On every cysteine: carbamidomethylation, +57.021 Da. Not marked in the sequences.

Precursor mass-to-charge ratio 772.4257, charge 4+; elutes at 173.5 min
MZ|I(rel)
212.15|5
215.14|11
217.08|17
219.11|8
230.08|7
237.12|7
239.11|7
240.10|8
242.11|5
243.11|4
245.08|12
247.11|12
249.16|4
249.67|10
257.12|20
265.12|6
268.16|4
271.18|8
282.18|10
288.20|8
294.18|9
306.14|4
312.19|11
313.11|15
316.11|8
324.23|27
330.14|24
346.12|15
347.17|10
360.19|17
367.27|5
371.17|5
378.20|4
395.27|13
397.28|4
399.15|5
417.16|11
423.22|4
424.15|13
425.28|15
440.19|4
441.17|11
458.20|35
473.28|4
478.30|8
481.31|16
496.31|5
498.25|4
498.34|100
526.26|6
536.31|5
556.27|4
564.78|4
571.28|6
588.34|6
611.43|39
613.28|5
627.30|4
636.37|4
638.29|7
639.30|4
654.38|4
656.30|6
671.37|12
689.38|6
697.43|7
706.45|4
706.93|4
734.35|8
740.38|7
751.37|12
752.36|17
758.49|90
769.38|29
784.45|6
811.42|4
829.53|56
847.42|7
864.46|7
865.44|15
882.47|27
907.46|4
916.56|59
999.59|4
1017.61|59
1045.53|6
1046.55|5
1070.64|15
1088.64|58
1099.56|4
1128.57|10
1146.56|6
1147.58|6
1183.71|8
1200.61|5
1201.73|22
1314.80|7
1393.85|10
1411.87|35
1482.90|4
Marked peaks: 288.20 y2 | 498.34 y4 | 249.67 y4^2+ | 611.43 y5 | 758.49 y6 | 829.53 y7 | 916.56 y8 | 1017.61 y9 | 1088.64 y10 | 1201.73 y11 | 1314.80 y12 | 1411.87 y13 | 706.45 y13^2+ | 1482.90 y14 | 330.14 b3 | 458.20 b4 | 656.30 b6 | 769.38 b7 | 882.47 b8 | 1045.53 b9 | 271.18 y2-NH3 | 481.31 y4-NH3 | 999.59 y9-H2O | 1070.64 y10-H2O | 536.31 y10-NH3^2+ | 1183.71 y11-H2O | 1393.85 y13-H2O | 697.43 y13-H2O^2+ | 313.11 b3-NH3 | 440.19 b4-H2O | 441.17 b4-NH3 | 638.29 b6-H2O | 751.37 b7-H2O | 752.36 b7-NH3 | 864.46 b8-H2O | 865.44 b8-NH3 | 1128.57 b10-H2O | 215.14 internal-TI | 217.08 internal-TD | 237.12 internal-YT-CO | 243.11 internal-NQ | 245.08 internal-DE | 247.11 internal-YT-H2O | 257.12 internal-QQ | 265.12 internal-YT | 282.18 internal-APL | 294.18 internal-PTI-H2O | 306.14 internal-SAF | 312.19 internal-PTI | 316.11 internal-DEA | 324.23 internal-PLL | 346.12 internal-TDE | 360.19 internal-IYT-H2O | 371.17 internal-NQQ | 378.20 internal-IYT | 417.16 internal-TDEA | 425.28 internal-PTII | 496.31 internal-PLLAT | 588.34 internal-PTIIY
Possible identities:
- SNQQPTIIYTLTDEAPLLATSAFLPIIR	99%
Modified residues: none | Molecular formula: C141H228N34O43 | Theoretical neutral mass: 3085.6700 Da | Source protein: Isocitrate dehydrogenase [NADP] (icdA, Q1LGX5) | Residues the ladder does not order: S1-Q3, P5-T6, T10-E14, P25-I26, I27-R28

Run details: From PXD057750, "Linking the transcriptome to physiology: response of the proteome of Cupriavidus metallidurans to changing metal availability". Organism of origin: Cupriavidus metallidurans CH34. Conditions of this sample: medium: Tris-buffered mineral salt medium with sodium gluconate. Digestion of the proteins employed trypsin. The mass spectrometer used was Orbitrap Exploris 480, with HCD as the fragmentation method.